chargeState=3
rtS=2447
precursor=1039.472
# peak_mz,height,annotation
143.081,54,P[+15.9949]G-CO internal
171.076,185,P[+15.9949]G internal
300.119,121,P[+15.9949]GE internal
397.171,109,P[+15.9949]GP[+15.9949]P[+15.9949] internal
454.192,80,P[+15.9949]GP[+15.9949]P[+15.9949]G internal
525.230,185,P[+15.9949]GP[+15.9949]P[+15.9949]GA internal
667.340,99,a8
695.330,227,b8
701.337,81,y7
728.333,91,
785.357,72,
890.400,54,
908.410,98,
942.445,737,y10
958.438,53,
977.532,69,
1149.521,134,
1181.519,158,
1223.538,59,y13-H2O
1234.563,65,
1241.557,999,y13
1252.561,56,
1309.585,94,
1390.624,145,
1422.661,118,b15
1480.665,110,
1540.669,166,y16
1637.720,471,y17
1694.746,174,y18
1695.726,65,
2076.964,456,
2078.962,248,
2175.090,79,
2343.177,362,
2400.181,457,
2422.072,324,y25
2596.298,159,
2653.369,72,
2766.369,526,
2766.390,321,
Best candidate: GLP[+15.9949]GP[+15.9949]P[+15.9949]GAP[+15.9949]GPQGFQGPP[+15.9949]GEP[+15.9949]GEP[+15.9949]GASGPMGPR
Match confidence: weak
Precursor neutral mass: 3115.394 Da

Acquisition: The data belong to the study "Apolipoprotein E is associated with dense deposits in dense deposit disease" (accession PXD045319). Species sampled: Homo sapiens. Sample conditions: material: laser-microdissected glomeruli (FFPE kidney biopsy); clinical group: dense deposit disease. Proteins were digested with trypsin.